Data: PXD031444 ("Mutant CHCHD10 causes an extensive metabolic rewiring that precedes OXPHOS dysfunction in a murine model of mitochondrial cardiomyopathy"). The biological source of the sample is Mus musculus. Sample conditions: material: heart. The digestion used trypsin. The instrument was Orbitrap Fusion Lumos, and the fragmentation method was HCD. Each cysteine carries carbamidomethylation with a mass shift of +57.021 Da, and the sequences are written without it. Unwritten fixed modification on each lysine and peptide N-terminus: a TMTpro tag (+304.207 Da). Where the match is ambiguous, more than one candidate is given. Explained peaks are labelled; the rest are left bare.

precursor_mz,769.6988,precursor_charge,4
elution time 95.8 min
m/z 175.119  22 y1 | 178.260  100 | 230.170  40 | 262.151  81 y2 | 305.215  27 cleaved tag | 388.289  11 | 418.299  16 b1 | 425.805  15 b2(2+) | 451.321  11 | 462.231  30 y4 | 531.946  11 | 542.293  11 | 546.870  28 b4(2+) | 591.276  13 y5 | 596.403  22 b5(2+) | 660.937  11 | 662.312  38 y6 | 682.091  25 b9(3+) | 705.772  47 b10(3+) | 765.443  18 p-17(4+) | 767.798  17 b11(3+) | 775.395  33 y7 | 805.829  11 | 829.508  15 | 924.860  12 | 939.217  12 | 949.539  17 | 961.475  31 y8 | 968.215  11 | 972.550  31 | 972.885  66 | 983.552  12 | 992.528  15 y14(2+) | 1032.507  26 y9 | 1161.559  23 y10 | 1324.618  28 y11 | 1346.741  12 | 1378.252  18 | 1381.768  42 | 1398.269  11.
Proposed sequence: LKLEVQKYEAWLAEAESR, 99%
Modifications: only the fixed ones
Calculated monoisotopic mass: 3074.7586 Da
Mass error: +2.4 ppm
Bond coverage: 14 of 17
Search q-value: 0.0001
Measured neutral mass: 3074.766 Da